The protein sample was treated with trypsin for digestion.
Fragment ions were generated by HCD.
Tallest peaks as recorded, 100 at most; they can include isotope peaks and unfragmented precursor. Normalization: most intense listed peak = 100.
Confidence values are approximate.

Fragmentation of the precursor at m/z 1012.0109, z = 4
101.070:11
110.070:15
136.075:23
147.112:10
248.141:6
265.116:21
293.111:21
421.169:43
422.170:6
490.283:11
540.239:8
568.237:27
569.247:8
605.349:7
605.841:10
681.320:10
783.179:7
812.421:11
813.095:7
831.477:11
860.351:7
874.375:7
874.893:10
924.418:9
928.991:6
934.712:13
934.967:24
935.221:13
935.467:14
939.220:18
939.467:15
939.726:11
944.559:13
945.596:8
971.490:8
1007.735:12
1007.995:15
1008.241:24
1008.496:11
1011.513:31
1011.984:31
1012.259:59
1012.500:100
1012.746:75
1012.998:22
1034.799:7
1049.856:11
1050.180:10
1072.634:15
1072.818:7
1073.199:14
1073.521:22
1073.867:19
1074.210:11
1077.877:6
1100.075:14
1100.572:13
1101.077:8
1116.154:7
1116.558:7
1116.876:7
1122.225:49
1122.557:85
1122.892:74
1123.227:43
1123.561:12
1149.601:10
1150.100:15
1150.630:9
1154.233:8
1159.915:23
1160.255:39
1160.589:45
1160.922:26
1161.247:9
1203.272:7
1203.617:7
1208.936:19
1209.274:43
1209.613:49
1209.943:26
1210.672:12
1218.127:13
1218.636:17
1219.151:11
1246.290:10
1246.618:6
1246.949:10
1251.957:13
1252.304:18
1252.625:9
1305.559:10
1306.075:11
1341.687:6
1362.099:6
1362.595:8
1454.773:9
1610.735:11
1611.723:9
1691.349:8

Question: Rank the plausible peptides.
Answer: YEQFIFADHTNMIHVENVYEEILHQILLDETLK - 99%

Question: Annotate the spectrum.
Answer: 101.070 [imm Q], 110.070 [imm H], 136.075 [imm Y], 147.112 [y1], 265.116 [a2], 293.111 [b2], 421.169 [b3], 422.170 [b3 iso1], 490.283 [y4], 540.239 [a4], 568.237 [b4], 605.349 [y10^2+], 681.320 [b5], 812.421 [y20^3+], 831.477 [y7], 874.375 [b14^2+], 928.991 [y15^2+], 944.559 [y8], 1007.735 [precursor-NH3^4+], 1007.995 [precursor-NH3^4+ iso1], 1008.241 [precursor-NH3^4+ iso2], 1008.496 [precursor-NH3^4+ iso3], 1072.634 [y9], 1073.199 [y27^3+], 1100.075 [y18^2+], 1100.572 [y18^2+ iso1], 1101.077 [y18^2+ iso2], 1122.225 [y28^3+], 1122.557 [y28^3+ iso1], 1122.892 [y28^3+ iso2], 1123.227 [y28^3+ iso3], 1149.601 [y19^2+], 1150.100 [y19^2+ iso1], 1159.915 [y29^3+], 1160.255 [y29^3+ iso1], 1160.589 [y29^3+ iso2], 1160.922 [y29^3+ iso3], 1208.936 [y30^3+], 1209.274 [y30^3+ iso1], 1209.613 [y30^3+ iso2], 1209.943 [y30^3+ iso3], 1218.127 [y20^2+], 1218.636 [y20^2+ iso1], 1305.559 [b21^2+], 1362.099 [b22^2+], 1362.595 [b22^2+ iso1], 1610.735 [b13]

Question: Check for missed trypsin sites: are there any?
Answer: No.

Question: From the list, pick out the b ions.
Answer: b2, b3, b4, b5, b13, b14, b21 and b22.

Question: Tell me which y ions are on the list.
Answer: y1, y4, y7, y8, y9, y10, y15, y18, y19, y20, y27, y28, y29 and y30.

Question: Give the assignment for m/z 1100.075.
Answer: That's y18^2+ at m/z 1100.075, in other words the last 18 residues (ENVYEEILHQILLDETLK), charge 2+.